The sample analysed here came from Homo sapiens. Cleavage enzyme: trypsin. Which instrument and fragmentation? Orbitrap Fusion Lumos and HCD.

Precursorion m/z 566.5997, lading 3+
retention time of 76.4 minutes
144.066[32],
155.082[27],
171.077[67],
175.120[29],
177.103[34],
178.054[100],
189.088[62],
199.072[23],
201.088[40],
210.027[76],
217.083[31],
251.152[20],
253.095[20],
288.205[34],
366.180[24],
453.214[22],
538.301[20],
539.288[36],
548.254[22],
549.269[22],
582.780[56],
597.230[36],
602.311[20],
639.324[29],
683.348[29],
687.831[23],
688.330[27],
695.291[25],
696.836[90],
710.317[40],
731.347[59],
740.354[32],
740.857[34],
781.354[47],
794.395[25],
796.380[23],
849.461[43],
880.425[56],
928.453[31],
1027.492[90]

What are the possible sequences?
  DTQDHLAVFHLDSEA, probability 99%

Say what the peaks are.
1027.49 b9; 696.84 b12(2+); 189.09 a2; 731.35 b13-H2O(2+); 582.78 b10(2+); 880.43 b8; 781.35 b7; 201.09 y2-H2O; 710.32 b6; 597.23 b5; 740.86 b13(2+)+i; 740.35 b13(2+); 217.08 b2; 639.32 b11(2+); 688.33 b12-NH3(2+); 366.18 int. DHL; 199.07 b2-H2O; 687.83 b12-H2O(2+); 453.21 int. HLDS; 251.15 int. HL; 253.10 int. DH